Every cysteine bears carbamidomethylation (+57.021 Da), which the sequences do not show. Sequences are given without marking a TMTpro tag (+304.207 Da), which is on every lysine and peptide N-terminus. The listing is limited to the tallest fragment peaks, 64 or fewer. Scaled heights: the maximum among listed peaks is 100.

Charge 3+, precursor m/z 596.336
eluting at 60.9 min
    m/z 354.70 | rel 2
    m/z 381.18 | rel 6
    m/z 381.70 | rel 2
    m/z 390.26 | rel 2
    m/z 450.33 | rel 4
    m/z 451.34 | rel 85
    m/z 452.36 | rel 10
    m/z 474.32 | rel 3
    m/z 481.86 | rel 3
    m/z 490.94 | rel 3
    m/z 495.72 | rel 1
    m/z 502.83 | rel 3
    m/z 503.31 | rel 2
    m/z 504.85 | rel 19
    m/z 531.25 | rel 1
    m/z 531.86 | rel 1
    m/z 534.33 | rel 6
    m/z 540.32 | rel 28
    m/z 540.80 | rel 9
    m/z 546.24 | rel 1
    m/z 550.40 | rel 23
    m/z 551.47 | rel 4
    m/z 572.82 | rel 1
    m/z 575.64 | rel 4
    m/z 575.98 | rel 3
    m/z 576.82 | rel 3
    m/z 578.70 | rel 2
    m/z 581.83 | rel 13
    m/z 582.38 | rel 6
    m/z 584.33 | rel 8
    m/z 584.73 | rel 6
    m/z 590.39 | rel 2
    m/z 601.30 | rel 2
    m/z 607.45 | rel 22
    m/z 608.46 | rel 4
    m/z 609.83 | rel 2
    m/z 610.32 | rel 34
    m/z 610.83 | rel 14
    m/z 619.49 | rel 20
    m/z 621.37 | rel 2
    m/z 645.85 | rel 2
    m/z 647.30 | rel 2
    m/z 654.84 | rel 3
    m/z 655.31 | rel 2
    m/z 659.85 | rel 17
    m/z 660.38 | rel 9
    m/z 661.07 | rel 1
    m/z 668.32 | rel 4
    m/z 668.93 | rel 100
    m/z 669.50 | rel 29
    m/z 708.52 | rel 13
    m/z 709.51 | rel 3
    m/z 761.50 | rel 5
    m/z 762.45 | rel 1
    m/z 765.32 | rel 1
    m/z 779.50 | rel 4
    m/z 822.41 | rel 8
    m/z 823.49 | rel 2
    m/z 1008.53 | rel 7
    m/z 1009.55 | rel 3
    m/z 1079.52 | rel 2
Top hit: SAASGSGWATGVK (99%)
Monoisotopic mass: 1785.9870 Da
Order taken from the database: S1-A3, G5-G7
Annotation:
    m/z 354.70 | rel 2 | ion y4^2+
    m/z 381.18 | rel 6 | ion unassigned
    m/z 381.70 | rel 2 | ion unassigned
    m/z 390.26 | rel 2 | ion unassigned
    m/z 450.33 | rel 4 | ion unassigned
    m/z 451.34 | rel 85 | ion y1
    m/z 452.36 | rel 10 | ion y1 iso1
    m/z 474.32 | rel 3 | ion y6-H2O^2+
    m/z 481.86 | rel 3 | ion unassigned
    m/z 490.94 | rel 3 | ion unassigned
    m/z 495.72 | rel 1 | ion unassigned
    m/z 502.83 | rel 3 | ion y7-H2O^2+
    m/z 503.31 | rel 2 | ion unassigned
    m/z 504.85 | rel 19 | ion b8^2+
    m/z 531.25 | rel 1 | ion unassigned
    m/z 531.86 | rel 1 | ion unassigned
    m/z 534.33 | rel 6 | ion b3
    m/z 540.32 | rel 28 | ion b9^2+
    m/z 540.80 | rel 9 | ion unassigned
    m/z 546.24 | rel 1 | ion unassigned
    m/z 550.40 | rel 23 | ion y2
    m/z 551.47 | rel 4 | ion y2 iso1
    m/z 572.82 | rel 1 | ion unassigned
    m/z 575.64 | rel 4 | ion unassigned
    m/z 575.98 | rel 3 | ion unassigned
    m/z 576.82 | rel 3 | ion unassigned
    m/z 578.70 | rel 2 | ion unassigned
    m/z 581.83 | rel 13 | ion b10-H2O^2+
    m/z 582.38 | rel 6 | ion unassigned
    m/z 584.33 | rel 8 | ion unassigned
    m/z 584.73 | rel 6 | ion unassigned
    m/z 590.39 | rel 2 | ion unassigned
    m/z 601.30 | rel 2 | ion unassigned
    m/z 607.45 | rel 22 | ion y3
    m/z 608.46 | rel 4 | ion y3 iso1
    m/z 609.83 | rel 2 | ion unassigned
    m/z 610.32 | rel 34 | ion b11-H2O^2+
    m/z 610.83 | rel 14 | ion unassigned
    m/z 619.49 | rel 20 | ion b11^2+
    m/z 621.37 | rel 2 | ion b4
    m/z 645.85 | rel 2 | ion unassigned
    m/z 647.30 | rel 2 | ion unassigned
    m/z 654.84 | rel 3 | ion unassigned
    m/z 655.31 | rel 2 | ion unassigned
    m/z 659.85 | rel 17 | ion b12-H2O^2+
    m/z 660.38 | rel 9 | ion b5-H2O
    m/z 661.07 | rel 1 | ion unassigned
    m/z 668.32 | rel 4 | ion unassigned
    m/z 668.93 | rel 100 | ion b12^2+
    m/z 669.50 | rel 29 | ion unassigned
    m/z 708.52 | rel 13 | ion y4
    m/z 709.51 | rel 3 | ion y4 iso1
    m/z 761.50 | rel 5 | ion y5-H2O
    m/z 762.45 | rel 1 | ion y5-H2O iso1
    m/z 765.32 | rel 1 | ion unassigned
    m/z 779.50 | rel 4 | ion y5
    m/z 822.41 | rel 8 | ion b7
    m/z 823.49 | rel 2 | ion b7 iso1
    m/z 1008.53 | rel 7 | ion b8
    m/z 1009.55 | rel 3 | ion b8 iso1
    m/z 1079.52 | rel 2 | ion b9

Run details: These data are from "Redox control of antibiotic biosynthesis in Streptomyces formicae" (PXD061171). The biological source of the sample is Streptomyces formicae. Recorded for this sample: material: whole-cell biomass; medium: SFM agar; time: 5 days growth. The digestion used trypsin. Fragmentation was carried out by CID, with Orbitrap Eclipse as the instrument. Low-resolution MS/MS; allow 0.5 m/z on fragment masses.